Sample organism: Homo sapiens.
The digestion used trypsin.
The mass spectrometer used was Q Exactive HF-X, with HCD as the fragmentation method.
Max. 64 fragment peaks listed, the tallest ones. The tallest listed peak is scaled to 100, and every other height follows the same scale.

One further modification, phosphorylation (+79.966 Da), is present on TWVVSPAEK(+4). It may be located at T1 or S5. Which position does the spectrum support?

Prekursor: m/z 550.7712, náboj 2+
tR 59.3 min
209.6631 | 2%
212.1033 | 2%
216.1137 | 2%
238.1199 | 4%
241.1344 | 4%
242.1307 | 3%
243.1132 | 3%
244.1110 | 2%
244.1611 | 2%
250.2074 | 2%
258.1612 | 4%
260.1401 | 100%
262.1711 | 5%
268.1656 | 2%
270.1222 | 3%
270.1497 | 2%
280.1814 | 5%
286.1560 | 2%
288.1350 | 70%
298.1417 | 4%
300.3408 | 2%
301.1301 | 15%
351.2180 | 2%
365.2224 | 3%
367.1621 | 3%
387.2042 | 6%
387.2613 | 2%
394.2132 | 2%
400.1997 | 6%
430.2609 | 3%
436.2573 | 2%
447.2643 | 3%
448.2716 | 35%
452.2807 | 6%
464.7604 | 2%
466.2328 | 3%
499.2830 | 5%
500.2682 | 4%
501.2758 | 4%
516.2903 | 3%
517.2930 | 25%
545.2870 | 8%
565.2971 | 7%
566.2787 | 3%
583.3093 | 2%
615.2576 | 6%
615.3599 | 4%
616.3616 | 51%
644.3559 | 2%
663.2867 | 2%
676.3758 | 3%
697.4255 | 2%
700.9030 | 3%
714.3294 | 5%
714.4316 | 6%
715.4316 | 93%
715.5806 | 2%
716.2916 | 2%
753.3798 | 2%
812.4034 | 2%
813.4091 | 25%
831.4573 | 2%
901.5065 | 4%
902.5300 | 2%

It sits on S5: TWVVS(ph)PAEK(+4). b2 at 288.1350, b3 at 387.2042 and y7 at 813.4091: consistent with S5, not with T1.

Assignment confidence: confident
Assigned peaks: 280.1814 [y2], 351.2180 [y3], 448.2716 [y4], 813.4091 [y7], 288.1350 [b2], 387.2042 [b3], 262.1711 [y2-H2O], 430.2609 [y4-H2O], 517.2930 [y5-H3PO4], 616.3616 [y6-H3PO4], 715.4316 [y7-H3PO4], 901.5065 [y8-H3PO4], 270.1222 [b2-H2O], 260.1401 [a2], 258.1612 [internal WV-CO], 286.1560 [internal WV], 298.1417 [internal PAE]